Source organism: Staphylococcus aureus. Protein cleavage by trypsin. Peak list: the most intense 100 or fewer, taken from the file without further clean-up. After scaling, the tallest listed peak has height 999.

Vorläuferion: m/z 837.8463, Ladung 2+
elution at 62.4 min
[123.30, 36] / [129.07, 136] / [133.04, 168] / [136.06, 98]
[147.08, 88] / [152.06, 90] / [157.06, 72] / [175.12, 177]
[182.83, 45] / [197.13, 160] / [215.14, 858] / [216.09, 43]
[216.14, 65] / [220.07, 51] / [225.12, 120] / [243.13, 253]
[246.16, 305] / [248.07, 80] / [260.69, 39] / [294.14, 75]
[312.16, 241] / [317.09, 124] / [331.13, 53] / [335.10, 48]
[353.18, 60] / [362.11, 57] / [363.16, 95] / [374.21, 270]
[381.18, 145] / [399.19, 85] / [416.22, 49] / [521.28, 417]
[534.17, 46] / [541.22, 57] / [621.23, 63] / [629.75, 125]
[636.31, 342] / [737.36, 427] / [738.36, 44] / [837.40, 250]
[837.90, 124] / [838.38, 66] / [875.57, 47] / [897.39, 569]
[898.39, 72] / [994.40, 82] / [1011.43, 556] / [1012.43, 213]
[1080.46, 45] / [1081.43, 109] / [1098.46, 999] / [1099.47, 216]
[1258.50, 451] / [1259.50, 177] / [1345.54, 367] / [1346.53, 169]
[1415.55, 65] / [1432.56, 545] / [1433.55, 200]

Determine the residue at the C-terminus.
R, arginine.

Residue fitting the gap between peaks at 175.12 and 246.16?
Observed 71.04, residue mass 71.04, matched to alanine (A).

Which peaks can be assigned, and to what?
175.12 (y1); 246.16 (y2); 374.21 (y3); 521.28 (y4); 636.31 (y5); 737.36 (y6); 897.39 (y7); 1011.43 (y8); 1098.46 (y9); 1258.50 (y10); 629.75 (y10^2); 1345.54 (y11); 1432.56 (y12); 243.13 (b2); 994.40 (y8-NH3); 1080.46 (y9-H2O); 1081.43 (y9-NH3); 621.23 (y10-NH3^2); 225.12 (b2-H2O); 312.16 (b3-H2O); 399.19 (b4-H2O); 215.14 (a2); 220.07 (internal SC(cam)-CO); 248.07 (internal SC(cam)); 317.09 (internal SSC(cam)-H2O); 335.10 (internal SSC(cam)); 362.11 (internal C(cam)SN); 133.04 (Imm-C(cam)); 216.14 (a2+i); 898.39 (y7+i); 1012.43 (y8+i); 1099.47 (y9+i); 1259.50 (y10+i); 1346.53 (y11+i); 1433.55 (y12+i)

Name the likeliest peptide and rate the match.
EISSC(cam)SNC(cam)TDFQAR
How sure: 99%
Alternatives: none found